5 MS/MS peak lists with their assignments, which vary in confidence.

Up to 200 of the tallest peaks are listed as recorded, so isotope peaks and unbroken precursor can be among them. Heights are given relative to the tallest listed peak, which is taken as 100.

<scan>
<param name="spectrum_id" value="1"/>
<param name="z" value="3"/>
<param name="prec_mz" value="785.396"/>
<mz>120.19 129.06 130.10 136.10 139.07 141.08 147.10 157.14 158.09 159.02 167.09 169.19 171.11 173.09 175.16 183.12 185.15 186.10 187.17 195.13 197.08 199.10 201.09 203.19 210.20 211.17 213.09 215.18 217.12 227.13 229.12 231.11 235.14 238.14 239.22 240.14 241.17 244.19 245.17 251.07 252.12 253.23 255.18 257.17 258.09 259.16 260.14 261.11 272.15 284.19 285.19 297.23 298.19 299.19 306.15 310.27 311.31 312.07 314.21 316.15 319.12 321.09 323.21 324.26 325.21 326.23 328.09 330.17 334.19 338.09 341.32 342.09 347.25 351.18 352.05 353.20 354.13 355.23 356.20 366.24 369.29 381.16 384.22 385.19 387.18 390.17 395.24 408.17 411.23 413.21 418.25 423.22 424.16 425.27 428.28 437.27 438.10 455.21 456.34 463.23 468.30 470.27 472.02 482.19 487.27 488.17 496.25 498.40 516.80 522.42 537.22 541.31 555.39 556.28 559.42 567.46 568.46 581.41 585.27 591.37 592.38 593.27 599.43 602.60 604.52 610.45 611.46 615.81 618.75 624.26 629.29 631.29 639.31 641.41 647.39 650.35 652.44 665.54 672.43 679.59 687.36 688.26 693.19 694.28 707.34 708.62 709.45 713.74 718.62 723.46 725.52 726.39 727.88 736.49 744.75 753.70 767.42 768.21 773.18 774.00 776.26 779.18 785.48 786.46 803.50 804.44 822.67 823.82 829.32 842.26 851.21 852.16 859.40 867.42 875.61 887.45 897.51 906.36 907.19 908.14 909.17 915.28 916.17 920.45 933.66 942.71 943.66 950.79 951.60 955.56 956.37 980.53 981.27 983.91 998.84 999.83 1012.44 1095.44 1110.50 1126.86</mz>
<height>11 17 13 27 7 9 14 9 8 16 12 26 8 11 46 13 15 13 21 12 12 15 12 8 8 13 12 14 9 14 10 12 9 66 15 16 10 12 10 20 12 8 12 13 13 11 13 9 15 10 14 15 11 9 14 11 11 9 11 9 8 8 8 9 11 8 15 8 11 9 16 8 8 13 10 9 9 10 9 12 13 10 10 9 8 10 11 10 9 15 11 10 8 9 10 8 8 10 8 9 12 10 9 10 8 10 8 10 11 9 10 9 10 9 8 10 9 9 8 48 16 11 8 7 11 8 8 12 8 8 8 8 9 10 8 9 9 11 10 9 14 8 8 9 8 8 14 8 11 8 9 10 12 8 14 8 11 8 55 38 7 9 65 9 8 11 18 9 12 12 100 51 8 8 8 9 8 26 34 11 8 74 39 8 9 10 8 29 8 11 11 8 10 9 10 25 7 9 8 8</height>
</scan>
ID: not identified

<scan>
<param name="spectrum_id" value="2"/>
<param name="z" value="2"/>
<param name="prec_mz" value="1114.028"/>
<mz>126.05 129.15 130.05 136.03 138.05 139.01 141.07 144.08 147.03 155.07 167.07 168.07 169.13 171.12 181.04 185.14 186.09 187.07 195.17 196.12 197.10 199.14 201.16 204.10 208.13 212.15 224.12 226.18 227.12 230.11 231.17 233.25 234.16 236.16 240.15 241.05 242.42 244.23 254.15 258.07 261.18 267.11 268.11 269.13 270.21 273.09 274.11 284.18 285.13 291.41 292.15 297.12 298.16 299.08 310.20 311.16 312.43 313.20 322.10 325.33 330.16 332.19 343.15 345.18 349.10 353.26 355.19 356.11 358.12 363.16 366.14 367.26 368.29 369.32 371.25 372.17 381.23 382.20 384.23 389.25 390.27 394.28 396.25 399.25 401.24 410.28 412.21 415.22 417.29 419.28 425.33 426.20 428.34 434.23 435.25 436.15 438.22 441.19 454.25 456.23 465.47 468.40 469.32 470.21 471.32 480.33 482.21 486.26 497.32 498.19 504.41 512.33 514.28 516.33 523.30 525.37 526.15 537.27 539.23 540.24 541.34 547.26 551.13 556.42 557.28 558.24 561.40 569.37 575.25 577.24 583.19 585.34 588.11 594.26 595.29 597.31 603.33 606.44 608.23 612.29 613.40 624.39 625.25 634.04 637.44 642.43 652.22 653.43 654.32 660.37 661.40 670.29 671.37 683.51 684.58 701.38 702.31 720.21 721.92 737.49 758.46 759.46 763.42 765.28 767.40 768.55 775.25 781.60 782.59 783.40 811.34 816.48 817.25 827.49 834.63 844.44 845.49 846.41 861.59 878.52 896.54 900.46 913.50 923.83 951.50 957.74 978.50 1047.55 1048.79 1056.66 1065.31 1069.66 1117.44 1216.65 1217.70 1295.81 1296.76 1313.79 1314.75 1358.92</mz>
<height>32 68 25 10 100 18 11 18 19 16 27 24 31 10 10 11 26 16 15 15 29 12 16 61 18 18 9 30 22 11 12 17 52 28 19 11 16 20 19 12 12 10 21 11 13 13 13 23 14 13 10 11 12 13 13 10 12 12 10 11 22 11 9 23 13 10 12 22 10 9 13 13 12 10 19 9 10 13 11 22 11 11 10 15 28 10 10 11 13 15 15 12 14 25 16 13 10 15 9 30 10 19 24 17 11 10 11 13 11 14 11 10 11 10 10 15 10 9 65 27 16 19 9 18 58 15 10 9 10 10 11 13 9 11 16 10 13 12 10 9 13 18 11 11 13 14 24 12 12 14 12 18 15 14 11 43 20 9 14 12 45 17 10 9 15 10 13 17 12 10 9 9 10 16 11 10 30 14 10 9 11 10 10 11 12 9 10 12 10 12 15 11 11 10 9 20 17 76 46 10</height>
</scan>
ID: S(ph)SPYGTLKPEEISGPGLAESK
Estimated confidence: 50%
Next best: SSPYGT(ph)LKPEEISGPGLAESK [30%]; SS(ph)PYGTLKPEEISGPGLAESK [20%]
Taxon: Mus musculus
Marked peaks under the best match:
* 1313.79 = y13+
* 129.15 = y1-H2O+
* 234.16 = y2+
* 1314.75 = y13+ iso1
* 758.46 = y8+
* 701.38 = y7+
* 845.49 = y9+
* 434.23 = y4+
* 702.31 = y7+ iso1
* 547.26 = y5+
* 254.15 = b3-H3PO4+
* 759.46 = y8+ iso1
* 846.41 = y9+ iso1
* 417.29 = b4-H3PO4+ or y4-NH3+
* 1216.65 = y12+
* 575.25 = b6-H3PO4+
* 913.50 = b9-H3PO4+
* 136.03 = imm. Y
* 1217.70 = y12+ iso1
* 816.48 = b8-H3PO4+
* 363.16 = y3+

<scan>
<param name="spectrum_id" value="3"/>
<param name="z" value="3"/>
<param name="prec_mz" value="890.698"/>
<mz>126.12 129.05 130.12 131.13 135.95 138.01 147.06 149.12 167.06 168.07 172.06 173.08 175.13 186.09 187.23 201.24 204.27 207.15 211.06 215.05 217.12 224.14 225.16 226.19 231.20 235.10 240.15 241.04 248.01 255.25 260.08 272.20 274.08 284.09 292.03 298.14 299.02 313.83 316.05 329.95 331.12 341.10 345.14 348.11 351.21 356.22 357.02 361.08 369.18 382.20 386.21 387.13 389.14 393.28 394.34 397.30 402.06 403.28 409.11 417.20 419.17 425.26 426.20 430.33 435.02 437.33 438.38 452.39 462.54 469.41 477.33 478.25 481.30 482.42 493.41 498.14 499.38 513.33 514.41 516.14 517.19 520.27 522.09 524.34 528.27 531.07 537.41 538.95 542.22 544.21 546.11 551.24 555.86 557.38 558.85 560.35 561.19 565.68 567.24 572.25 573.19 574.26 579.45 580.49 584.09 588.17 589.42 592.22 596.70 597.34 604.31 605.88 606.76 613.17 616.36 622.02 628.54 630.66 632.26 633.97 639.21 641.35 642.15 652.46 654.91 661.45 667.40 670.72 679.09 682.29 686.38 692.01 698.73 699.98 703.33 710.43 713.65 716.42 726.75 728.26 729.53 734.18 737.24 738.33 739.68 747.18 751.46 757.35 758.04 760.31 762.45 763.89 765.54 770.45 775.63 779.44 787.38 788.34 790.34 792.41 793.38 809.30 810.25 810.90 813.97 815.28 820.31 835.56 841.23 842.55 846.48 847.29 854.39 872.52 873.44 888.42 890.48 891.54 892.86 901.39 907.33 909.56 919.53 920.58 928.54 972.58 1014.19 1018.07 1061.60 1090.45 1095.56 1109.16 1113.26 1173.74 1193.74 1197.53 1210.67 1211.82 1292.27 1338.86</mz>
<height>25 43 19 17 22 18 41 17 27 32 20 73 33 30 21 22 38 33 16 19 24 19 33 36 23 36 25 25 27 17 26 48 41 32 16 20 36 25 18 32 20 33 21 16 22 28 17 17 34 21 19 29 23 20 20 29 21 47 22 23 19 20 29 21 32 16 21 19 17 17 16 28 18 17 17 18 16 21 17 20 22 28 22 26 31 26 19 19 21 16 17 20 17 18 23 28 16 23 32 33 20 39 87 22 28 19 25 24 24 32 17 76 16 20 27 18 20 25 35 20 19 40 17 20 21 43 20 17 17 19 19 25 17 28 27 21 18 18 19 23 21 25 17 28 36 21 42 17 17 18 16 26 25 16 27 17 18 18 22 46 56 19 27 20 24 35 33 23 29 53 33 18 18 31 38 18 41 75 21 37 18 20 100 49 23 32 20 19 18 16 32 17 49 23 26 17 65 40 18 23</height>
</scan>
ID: TVM(ox)S(ph)GENADEASTAPGHPQDGSYPR
Estimated confidence: 80%
Next best: T(ph)VM(ox)SGENADEASTAPGHPQDGSYPR [15%]
Taxon: Mus musculus
Marked peaks under the best match:
* 919.53 = y8+
* 579.45 = y5+
* 173.08 = a2+
* 1210.67 = y11+
* 920.58 = y8+ iso1
* 272.20 = y2+
* 641.35 = y12++
* 1211.82 = y11+ iso1
* 815.28 = b7+
* 175.13 = y1+
* 572.25 = b5+
* 692.01 = y13++
* 928.54 = y18++
* 835.56 = y16++
* 580.49 = y5+ iso1
* 201.24 = b2+
* 779.44 = b15++

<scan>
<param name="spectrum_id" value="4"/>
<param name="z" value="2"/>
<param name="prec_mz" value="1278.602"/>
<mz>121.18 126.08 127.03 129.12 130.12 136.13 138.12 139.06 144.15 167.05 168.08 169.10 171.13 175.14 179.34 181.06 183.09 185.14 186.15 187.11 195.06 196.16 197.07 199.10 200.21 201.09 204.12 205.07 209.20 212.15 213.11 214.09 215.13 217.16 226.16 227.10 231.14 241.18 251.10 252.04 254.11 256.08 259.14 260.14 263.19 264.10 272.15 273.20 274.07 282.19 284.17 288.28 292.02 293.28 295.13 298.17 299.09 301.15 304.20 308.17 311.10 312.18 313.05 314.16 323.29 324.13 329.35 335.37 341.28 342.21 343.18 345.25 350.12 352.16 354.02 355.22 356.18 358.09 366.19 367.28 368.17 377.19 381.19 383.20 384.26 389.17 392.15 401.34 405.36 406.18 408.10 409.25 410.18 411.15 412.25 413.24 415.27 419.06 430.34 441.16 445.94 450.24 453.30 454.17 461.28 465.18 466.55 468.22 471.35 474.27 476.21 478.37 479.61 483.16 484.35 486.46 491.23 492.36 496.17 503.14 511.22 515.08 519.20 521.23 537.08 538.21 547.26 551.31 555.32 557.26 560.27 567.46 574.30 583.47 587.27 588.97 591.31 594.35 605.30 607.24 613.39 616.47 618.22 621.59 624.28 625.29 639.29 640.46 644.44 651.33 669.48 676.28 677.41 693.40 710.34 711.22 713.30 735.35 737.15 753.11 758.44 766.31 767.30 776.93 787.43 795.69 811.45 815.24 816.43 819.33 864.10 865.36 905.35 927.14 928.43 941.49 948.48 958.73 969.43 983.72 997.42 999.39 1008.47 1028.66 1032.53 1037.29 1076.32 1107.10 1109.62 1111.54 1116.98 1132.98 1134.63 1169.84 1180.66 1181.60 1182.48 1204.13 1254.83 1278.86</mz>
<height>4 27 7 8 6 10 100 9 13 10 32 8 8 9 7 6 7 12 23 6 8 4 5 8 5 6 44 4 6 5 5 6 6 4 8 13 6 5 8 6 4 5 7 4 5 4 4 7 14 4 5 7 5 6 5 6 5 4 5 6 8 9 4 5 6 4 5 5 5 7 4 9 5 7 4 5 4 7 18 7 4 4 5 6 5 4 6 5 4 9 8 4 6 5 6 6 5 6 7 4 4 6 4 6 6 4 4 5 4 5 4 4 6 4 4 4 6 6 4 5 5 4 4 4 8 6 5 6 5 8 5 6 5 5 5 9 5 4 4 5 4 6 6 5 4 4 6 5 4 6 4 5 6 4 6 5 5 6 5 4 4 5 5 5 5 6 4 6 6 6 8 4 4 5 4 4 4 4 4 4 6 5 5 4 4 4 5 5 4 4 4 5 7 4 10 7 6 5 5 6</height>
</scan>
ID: unknown

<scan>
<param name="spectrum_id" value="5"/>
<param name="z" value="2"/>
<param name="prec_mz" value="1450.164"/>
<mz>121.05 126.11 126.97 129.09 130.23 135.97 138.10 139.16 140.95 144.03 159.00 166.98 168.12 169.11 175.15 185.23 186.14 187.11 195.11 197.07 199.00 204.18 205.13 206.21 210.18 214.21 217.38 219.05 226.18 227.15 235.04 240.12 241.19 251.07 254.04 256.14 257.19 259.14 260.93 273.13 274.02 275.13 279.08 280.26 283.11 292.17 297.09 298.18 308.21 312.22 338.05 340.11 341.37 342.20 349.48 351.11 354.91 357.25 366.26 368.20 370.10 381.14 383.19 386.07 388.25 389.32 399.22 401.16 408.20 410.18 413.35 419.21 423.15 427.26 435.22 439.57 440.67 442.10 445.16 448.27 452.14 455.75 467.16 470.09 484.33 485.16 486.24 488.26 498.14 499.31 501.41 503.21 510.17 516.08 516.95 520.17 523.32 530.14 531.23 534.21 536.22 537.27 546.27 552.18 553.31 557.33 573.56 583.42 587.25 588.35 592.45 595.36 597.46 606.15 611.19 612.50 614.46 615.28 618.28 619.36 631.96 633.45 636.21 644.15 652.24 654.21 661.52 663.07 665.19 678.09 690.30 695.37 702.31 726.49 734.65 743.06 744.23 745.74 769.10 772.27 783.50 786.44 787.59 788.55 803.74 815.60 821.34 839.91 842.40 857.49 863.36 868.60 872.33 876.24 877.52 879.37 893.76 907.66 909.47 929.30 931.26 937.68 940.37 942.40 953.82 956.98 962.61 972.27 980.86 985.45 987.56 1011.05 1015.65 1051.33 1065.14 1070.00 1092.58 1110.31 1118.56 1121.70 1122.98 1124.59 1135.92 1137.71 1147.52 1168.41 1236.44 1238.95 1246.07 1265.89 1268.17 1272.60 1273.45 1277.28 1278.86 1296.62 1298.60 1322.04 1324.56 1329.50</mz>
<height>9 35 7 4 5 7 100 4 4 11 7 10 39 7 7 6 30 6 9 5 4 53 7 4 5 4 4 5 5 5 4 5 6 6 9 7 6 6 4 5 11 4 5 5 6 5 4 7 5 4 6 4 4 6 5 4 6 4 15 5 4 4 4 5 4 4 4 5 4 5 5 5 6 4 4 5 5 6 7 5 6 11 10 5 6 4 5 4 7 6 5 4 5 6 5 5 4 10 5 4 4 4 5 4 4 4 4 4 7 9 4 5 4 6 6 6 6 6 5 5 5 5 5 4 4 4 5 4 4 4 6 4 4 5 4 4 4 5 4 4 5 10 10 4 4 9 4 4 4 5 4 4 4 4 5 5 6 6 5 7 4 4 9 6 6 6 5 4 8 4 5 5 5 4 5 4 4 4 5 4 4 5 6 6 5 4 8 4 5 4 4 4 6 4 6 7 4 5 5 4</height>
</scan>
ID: no confident match

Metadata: The sample was obtained from Mus musculus. The mass spectrometer was Orbitrap Fusion Lumos. Fragment masses are of low resolution, good to about 0.5 m/z.